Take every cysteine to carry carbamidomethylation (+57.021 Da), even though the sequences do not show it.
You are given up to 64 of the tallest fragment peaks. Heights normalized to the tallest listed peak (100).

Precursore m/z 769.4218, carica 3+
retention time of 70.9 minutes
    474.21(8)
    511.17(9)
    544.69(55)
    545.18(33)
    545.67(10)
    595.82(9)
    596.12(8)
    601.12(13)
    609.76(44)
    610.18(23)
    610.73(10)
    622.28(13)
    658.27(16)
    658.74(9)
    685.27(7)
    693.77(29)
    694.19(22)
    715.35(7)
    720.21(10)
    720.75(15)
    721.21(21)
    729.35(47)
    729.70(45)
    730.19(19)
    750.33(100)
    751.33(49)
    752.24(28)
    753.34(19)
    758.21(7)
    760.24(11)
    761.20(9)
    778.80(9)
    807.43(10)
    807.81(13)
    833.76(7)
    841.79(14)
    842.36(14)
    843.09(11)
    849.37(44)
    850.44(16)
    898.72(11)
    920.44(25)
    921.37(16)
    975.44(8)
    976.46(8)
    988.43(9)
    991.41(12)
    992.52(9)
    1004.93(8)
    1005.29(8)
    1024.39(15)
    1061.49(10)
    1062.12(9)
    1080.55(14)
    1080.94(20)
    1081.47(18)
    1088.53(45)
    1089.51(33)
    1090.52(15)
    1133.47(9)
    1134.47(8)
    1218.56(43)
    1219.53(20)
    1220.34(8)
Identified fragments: 622.28 -> y5, 750.33 -> y7, 849.37 -> y8, 920.44 -> y9, 991.41 -> y10, 1088.53 -> y11, 544.69 -> y11++, 841.79 -> y16++, 898.72 -> y17++, 1004.93 -> y19++, 511.17 -> b5, 975.44 -> b9, 1218.56 -> b11, 658.27 -> b12++, 693.77 -> b13++, 729.35 -> b14++, 778.80 -> b15++, 807.43 -> b16++, 843.09 -> b17++, 988.43 -> b19++, 1080.55 -> b21++, 609.76 -> b11++ or y12++, 1061.49 -> y20++ or a10, 751.33 -> y7 13C, 850.44 -> y8 13C, 921.37 -> y9 13C, 992.52 -> y10 13C, 1219.53 -> b11 13C
Best match: PSINVIHTINEPAAVGAYQALK
Posterior probability: 0.99
Close rivals: none
Elemental formula: C104H168N28O31 | Monoisotopic mass: 2305.2430 Da | Error: +0.2 ppm | Backbone bonds with an ion: 13 of 21 | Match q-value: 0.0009 | Specificity: one end was not made by the enzyme | Order taken from the database: P1-I3, N4-V5, H7-I9, N10-E11, Y18-Q19, A20-L21

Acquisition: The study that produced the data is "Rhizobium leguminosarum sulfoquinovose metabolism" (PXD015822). The sample under study is from Rhizobium cf. leguminosarum. Experimental condition: material: whole cell lysate; treatment: sulfoquinovose. The proteins had been digested by trypsin. Mass spectrometer: LTQ Orbitrap Elite. Fragmentation method: CID. Low-resolution MS/MS; allow 0.5 m/z on fragment masses.